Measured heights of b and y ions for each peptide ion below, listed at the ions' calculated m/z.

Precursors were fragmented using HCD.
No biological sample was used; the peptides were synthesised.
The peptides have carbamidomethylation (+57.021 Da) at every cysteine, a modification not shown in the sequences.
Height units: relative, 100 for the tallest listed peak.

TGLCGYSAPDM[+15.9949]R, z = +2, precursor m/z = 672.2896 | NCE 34
175.119 (100) = y1;
272.160 (7) = b3;
322.154 (2) = y2;
855.367 (2) = y7;
1072.419 (3) = y9

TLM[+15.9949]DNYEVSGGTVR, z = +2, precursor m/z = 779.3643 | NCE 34
175.119 (87) = y1;
215.139 (32) = b2;
489.278 (16) = y5;
576.310 (100) = y6;
675.378 (71) = y7;
804.421 (79) = y8;
967.484 (49) = y9;
1081.527 (33) = y10;
1196.554 (51) = y11

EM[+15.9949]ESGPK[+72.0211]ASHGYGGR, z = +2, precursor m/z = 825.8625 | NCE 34
175.119 (36) = y1;
232.140 (8) = y2;
277.085 (27) = b2;
289.162 (26) = y3;
406.128 (10) = b3;
424.179 (8) = b7 2+;
452.225 (17) = y4;
509.247 (71) = y5;
550.181 (46) = b5;
551.275 (49) = y10 2+;
579.786 (54) = y11 2+;
623.302 (41) = y12 2+;
646.306 (48) = y6;
687.823 (16) = y13 2+;
733.338 (90) = y7;
804.375 (100) = y8;
1004.491 (14) = y9;
1101.544 (80) = y10;
1158.565 (97) = y11;
1245.597 (71) = y12;
1374.640 (41) = y13

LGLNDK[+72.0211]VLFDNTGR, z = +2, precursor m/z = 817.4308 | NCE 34
171.113 (11) = b2;
175.119 (13) = y1;
232.140 (5) = y2;
284.197 (6) = b3;
333.188 (4) = y3;
398.240 (5) = b4;
447.231 (36) = y4;
513.267 (10) = b5;
561.301 (1) = y9 2+;
562.258 (25) = y5;
594.319 (1) = b10 2+;
618.815 (1) = y10 2+;
709.326 (56) = y6;
713.383 (3) = b6;
730.375 (5) = b13 2+;
812.451 (4) = b7;
822.410 (100) = y7;
921.479 (64) = y8;
1121.595 (27) = y9;
1236.622 (24) = y10;
1350.665 (18) = y11;
1463.749 (1) = y12;
1520.770 (3) = y13

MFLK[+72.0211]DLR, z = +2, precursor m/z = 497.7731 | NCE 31
175.119 (28) = y1;
279.116 (37) = b2;
288.203 (62) = y2;
358.719 (13) = y5 2+;
392.200 (4) = b3;
403.230 (18) = y3;
432.253 (6) = y6 2+;
603.346 (48) = y4;
707.343 (1) = b5;
716.430 (100) = y5;
863.499 (49) = y6

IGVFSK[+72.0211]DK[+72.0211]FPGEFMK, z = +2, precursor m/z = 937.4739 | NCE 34
147.113 (37) = y1;
171.113 (28) = b2;
270.181 (24) = b3;
425.222 (16) = y3;
428.207 (5) = y7 2+;
611.286 (6) = y5;
708.339 (100) = y6;
855.407 (32) = y7;
1055.523 (12) = y8;
1170.550 (17) = y9;
1370.666 (9) = y10;
1457.698 (12) = y11;
1604.766 (7) = y12

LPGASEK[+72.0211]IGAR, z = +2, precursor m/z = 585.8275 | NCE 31
175.119 (87) = y1;
211.144 (48) = b2;
246.156 (7) = y2;
268.166 (13) = b3;
303.178 (45) = y3;
339.203 (10) = b4;
416.262 (20) = y4;
426.235 (6) = b5;
463.253 (10) = b9 2+;
529.285 (100) = y10 2+;
616.378 (30) = y5;
745.420 (8) = y6;
755.393 (4) = b7;
832.452 (30) = y7;
903.489 (11) = y8;
960.511 (76) = y9;
1057.564 (4) = y10

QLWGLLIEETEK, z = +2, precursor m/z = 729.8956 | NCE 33
147.113 (37) = y1;
242.150 (46) = b2;
276.155 (10) = y2;
377.203 (36) = y3;
428.229 (17) = b3;
485.251 (10) = b4;
506.246 (35) = y4;
516.285 (4) = y9 2+;
635.288 (53) = y5;
748.372 (72) = y6;
861.456 (89) = y7;
974.540 (23) = y8;
1031.562 (100) = y9;
1217.641 (97) = y10;
1330.725 (8) = y11

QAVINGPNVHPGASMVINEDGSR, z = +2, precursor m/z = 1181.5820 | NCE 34
175.119 (14) = y1;
200.103 (10) = b2;
299.171 (14) = b3;
319.172 (52) = y3;
434.199 (6) = y4;
563.242 (5) = y5;
677.285 (7) = y6;
790.369 (10) = y7;
890.426 (6) = y17 2+;
975.958 (4) = y19 2+;
1030.543 (6) = b10;
1107.510 (6) = y10;
1178.547 (5) = y11;
1235.568 (8) = y12;
1332.621 (100) = y13;
1469.680 (29) = y14;
1836.866 (5) = y18

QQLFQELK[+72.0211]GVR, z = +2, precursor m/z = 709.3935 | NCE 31
175.119 (58) = y1;
257.124 (56) = b2;
274.187 (7) = y2;
331.209 (74) = y3;
370.208 (22) = b3;
517.277 (9) = b4;
524.793 (12) = y8 2+;
531.325 (35) = y4;
581.335 (9) = y9 2+;
644.409 (36) = y5;
645.336 (5) = b5;
773.452 (90) = y6;
901.510 (100) = y7;
1048.579 (95) = y8;
1161.663 (77) = y9;
1289.721 (3) = y10

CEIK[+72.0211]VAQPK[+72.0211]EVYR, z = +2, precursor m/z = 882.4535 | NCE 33
175.119 (53) = y1;
338.182 (15) = y2;
403.165 (6) = b3;
863.462 (90) = y6;
991.521 (27) = y7;
1062.558 (100) = y8;
1161.626 (74) = y9;
1361.742 (47) = y10;
1474.826 (10) = y11

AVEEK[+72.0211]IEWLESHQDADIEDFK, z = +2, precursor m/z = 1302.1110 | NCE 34
147.113 (32) = y1;
171.113 (52) = b2;
294.181 (100) = y2;
300.155 (37) = b3;
409.208 (37) = y3;
429.198 (41) = b4;
538.251 (32) = y4;
629.314 (58) = b5;
651.335 (28) = y5;
742.398 (21) = b6;
766.362 (15) = y6;
837.399 (28) = y7;
871.441 (20) = b7;
952.426 (34) = y8;
1057.520 (11) = b8;
1080.484 (16) = y9;
1217.543 (26) = y10;
1304.575 (43) = y11;
1433.618 (26) = y12;
1546.702 (30) = y13;
1732.781 (15) = y14;
1861.824 (10) = y15;
1952.887 (10) = b16